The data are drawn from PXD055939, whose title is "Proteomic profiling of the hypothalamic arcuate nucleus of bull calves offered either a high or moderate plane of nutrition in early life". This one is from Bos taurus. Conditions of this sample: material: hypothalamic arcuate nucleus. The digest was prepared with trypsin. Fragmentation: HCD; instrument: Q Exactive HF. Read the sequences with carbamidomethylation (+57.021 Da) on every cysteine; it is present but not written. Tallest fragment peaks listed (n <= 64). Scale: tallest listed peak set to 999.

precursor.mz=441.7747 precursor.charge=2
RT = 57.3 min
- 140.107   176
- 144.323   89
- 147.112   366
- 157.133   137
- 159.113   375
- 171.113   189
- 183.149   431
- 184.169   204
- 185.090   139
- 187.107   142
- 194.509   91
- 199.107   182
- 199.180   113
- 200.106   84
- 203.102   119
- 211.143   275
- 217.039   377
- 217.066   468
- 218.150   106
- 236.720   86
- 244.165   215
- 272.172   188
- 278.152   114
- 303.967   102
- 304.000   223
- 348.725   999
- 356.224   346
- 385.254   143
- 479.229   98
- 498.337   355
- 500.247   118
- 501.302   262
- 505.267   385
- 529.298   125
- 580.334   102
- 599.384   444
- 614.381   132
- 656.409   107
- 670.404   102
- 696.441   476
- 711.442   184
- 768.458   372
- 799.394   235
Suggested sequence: SVPTLIPR (confident, 99%)
Modifications: none
Monoisotopic mass: 881.5335 Da
Explained intensity: 31%
Measured neutral mass: 881.535 Da
Order not shown by the fragments: S1-V2, P7-R8
Fragment matches: 159.113: a(2), 187.107: b(2), 272.172: y(2), 348.725: y(6)++, 385.254: y(3), 498.337: y(4), 599.384: y(5), 696.441: y(6)